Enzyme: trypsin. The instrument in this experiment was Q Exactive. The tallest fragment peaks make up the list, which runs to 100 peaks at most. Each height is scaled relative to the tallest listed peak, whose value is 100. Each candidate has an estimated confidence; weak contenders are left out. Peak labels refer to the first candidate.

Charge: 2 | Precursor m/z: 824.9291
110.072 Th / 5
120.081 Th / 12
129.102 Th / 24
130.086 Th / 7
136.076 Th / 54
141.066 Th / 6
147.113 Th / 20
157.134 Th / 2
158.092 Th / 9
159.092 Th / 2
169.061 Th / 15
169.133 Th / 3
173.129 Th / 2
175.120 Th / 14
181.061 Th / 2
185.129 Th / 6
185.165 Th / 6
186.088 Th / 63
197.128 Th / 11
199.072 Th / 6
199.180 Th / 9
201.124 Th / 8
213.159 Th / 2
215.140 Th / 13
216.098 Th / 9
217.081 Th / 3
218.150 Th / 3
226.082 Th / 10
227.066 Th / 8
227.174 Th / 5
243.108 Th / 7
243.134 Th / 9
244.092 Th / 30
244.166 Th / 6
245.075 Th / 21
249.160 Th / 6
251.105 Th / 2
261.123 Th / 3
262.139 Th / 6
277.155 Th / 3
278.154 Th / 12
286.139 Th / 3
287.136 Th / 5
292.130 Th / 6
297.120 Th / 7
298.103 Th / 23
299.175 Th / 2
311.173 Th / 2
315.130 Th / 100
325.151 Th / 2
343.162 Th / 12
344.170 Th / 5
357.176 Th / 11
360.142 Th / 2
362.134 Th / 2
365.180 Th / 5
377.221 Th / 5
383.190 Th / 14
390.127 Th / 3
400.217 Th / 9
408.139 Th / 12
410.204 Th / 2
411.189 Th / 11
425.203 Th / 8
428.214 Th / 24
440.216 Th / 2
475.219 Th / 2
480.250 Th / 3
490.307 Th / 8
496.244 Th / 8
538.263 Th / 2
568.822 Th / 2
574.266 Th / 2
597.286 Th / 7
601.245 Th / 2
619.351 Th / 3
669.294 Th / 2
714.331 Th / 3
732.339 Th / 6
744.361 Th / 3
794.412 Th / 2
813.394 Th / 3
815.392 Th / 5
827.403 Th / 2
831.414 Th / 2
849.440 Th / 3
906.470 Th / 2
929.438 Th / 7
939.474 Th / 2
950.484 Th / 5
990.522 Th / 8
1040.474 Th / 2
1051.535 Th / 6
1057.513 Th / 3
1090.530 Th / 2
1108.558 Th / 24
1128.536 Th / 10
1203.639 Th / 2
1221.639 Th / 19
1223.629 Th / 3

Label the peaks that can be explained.
147.113 y1, 278.154 y2, 377.221 y3, 490.307 y4, 619.351 y5, 849.440 y7, 950.484 y8, 1051.535 y9, 1108.558 y10, 1221.639 y11, 186.088 b2, 315.130 b3, 428.214 b4, 129.102 y1-H2O, 130.086 y1-NH3, 261.123 y2-NH3, 1203.639 y11-H2O, 169.061 b2-NH3, 297.120 b3-H2O, 298.103 b3-NH3, 410.204 b4-H2O, 411.189 b4-NH3, 158.092 a2, 287.136 a3, 400.217 a4, 185.165 internal LV-CO, 199.180 internal II-CO, 213.159 internal LV, 215.140 internal EI-CO, 216.098 internal NE-CO, 226.082 internal NE-H2O, 227.174 internal II, 243.134 internal EI, 244.092 internal NE, 357.176 internal NEI, 360.142 internal TEE

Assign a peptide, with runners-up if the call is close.
ANEIIGTTTEELVMK
Match confidence: 0.99

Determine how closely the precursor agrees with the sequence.
Since the calculated m/z is 824.9267, the error works out to +2.9 ppm.